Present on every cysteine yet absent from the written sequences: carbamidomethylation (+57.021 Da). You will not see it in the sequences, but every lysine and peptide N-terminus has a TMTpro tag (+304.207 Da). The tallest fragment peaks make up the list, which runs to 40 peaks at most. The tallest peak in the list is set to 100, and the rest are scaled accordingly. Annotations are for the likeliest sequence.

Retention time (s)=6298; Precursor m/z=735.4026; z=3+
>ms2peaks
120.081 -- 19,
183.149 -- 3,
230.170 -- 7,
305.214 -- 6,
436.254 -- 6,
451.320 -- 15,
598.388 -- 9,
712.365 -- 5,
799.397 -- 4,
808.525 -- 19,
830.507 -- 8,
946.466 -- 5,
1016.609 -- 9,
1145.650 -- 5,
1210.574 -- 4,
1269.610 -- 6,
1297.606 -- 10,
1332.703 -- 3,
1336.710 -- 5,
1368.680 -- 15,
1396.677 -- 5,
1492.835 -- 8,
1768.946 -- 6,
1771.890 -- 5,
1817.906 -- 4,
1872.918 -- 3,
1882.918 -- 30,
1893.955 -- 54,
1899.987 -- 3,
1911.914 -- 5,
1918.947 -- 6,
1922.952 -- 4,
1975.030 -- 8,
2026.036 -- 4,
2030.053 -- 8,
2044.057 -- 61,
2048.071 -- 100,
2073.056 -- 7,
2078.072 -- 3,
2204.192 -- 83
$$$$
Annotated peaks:
451.320	y1 +K
598.388	y2 +F
808.525	y4 +PL
1145.650	y7 +E[+21.9819]SV
1492.835	y10 +SFI
1768.946	y12 +FE
436.254	b1 +M
712.365	b3 +FE
799.397	b4 +S
946.466	b5 +F
1210.574	b7 +IE[+21.9819]
1297.606	b8 +S
1396.677	b9 +V
1269.610	a8
1368.680	a9
2204.192	p
120.081	immonium F
305.214	whole tag
Candidate peptides:
1. MFESFIESVPLFK + a sodium ion in place of a proton (+21.982 Da) (site open) (0.90)

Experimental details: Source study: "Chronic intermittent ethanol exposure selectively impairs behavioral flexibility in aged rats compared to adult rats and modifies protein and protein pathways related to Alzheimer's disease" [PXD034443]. Sample: Rattus norvegicus. Experimental condition: material: hippocampus; time: young adult (8 weeks old at start); tmt mix: ethanol gavage and water gavage rats; fraction: 18. For digestion, trypsin was used. Mass spectrometer used: Q Exactive HF.